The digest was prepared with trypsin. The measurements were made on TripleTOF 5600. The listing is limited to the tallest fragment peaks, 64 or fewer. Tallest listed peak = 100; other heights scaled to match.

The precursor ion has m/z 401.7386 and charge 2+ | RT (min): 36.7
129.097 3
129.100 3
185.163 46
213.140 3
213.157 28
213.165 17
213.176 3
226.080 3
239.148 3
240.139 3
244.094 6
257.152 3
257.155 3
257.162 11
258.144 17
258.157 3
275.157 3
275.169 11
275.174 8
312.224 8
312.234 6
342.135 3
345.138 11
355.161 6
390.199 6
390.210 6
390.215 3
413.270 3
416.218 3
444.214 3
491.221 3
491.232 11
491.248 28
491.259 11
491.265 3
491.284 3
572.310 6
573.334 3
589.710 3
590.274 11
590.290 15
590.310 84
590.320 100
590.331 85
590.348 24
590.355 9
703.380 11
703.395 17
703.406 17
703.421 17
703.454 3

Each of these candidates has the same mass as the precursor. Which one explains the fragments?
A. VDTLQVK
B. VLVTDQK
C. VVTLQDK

Answer: B

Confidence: 99%
Matched peaks: y5 590.310, a2 185.163, b2 213.157, y4 491.248, y2-17 258.144, y6 703.395, y2 275.169, internal-TDQ 345.138, b3 312.224, y3 390.199, y5-18 572.310, y1-18 129.100, b4 413.270